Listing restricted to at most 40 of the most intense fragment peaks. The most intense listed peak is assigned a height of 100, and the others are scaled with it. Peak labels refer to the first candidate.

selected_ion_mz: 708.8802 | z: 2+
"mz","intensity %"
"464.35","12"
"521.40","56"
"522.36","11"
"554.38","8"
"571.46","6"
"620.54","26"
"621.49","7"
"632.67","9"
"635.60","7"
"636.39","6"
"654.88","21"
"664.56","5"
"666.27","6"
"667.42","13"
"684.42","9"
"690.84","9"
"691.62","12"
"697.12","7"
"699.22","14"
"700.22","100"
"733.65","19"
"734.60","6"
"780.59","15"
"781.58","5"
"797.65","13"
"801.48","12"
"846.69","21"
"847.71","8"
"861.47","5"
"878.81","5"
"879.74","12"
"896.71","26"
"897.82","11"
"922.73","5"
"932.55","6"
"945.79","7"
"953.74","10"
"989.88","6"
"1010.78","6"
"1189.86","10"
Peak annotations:
ion	m/z
y4	464.35
y5	521.40
y6	620.54
y7	733.65
y8	846.69
y9	945.79
y11	1189.86
b5	571.46
b6	684.42
b7	797.65
b8	896.71
b9	953.74
b10	1010.78
b5-NH3	554.38
b7-NH3	780.59
b8-H2O	878.81
b8-NH3	879.74
p-H2O(2+)	700.22
y5 M+1	522.36
y6 M+1	621.49
y7 M+1	734.60
b7-NH3 M+1	781.58
y8 M+1	847.71
b8 M+1	897.82
Possible identities:
1. QVDEVLLVGGMTR (secure, 99%)
PTMs: none; Formula: C60H105N17O20S; Precursor mass error: +1.1 ppm; Explained intensity: 74%; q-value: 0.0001; Neutral mass: 1415.746 Da

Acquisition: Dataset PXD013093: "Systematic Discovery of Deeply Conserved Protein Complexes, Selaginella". The sample was sourced from Selaginella moellendorffii. Sample details: run type: fraction series; material: green tissue; extract: native protein extract, size exclusion chromatography; fraction: SEC fraction 26. Enzymatic digestion was performed using trypsin. Run on Orbitrap Fusion Lumos. Fragment tolerance: 0.5 m/z.